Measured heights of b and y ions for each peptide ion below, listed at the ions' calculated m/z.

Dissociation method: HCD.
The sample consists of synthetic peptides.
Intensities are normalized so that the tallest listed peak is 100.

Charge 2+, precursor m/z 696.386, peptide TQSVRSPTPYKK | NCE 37
147.11 29 y1
230.11 32 b2
275.21 48 y2
317.15 6 b3
438.27 9 y3
535.32 30 y4
572.32 16 b5
645.86 6 y11^2
659.35 16 b6
756.40 7 b7
857.45 100 b8
1117.56 64 b10
1162.66 21 y10
1245.66 27 b11

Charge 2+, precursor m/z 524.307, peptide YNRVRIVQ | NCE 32
147.08 99 y1
246.14 34 y2
278.11 11 b2
345.20 72 b5^2
385.75 15 y6^2
401.74 30 b6^2
434.21 29 b3
442.77 30 y7^2
451.27 100 b7^2
614.40 69 y5
689.38 10 b5

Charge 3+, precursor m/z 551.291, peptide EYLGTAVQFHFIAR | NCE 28
175.12 9 y1
246.16 5 y2
293.11 18 b2
322.19 4 y5^2
359.24 6 y3
395.72 3 y6^2
459.75 7 y7^2
506.31 9 y4
509.29 18 y8^2
544.80 31 y9^2
595.33 21 y10^2
623.84 100 y11^2
643.37 15 y5
680.38 31 y12^2
790.44 16 y6
918.49 18 y7
1017.56 4 y8

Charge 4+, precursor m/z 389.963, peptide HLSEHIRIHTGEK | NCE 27
147.11 40 y1
167.09 21 y3^2
251.15 19 b2
276.16 23 y2
286.15 12 y5^2
302.65 8 b5^2
333.18 59 y3
364.21 13 y9^3
375.21 10 b9^3
407.22 12 y10^3
408.89 6 b10^3
420.74 29 y7^2
427.90 14 b11^3
434.22 62 y4
436.23 100 y11^3
437.24 12 b7^2
467.22 17 b4
470.91 28 b12^3
473.93 41 y12^3
477.28 18 y8^2
493.78 10 b8^2
562.31 9 b9^2
571.28 21 y5
653.85 26 y11^2

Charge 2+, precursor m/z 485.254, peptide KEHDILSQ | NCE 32
147.08 99 y1
234.11 100 y2
255.62 9 b4^2
312.16 9 b5^2
347.19 6 y3
368.70 16 b6^2
395.20 11 b3
412.22 8 b7^2
510.23 35 b4
623.31 70 b5
736.40 39 b6
823.43 25 b7

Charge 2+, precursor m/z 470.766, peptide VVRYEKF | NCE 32
166.09 73 y1
199.14 8 b2
294.18 15 y2
355.25 22 b3
388.23 6 b6^2
421.23 6 y6^2
518.31 9 b4
647.35 100 b5
742.39 24 y5
775.45 59 b6
841.46 19 y6

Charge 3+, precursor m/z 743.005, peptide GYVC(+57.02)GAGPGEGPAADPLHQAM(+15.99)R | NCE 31
175.12 18 y1
221.09 79 b2
320.16 29 b3
393.19 18 y3
434.73 13 y7^2
521.25 8 y4
611.80 18 y11^2
640.31 55 y12^2
658.31 16 y5
704.84 13 y13^2
733.35 13 y14^2
771.39 16 y6
781.87 84 y15^2
810.38 100 y16^2
845.90 16 y17^2
868.45 79 y7
874.41 66 y18^2
954.43 50 y19^2
1222.60 13 y11
1279.62 11 y12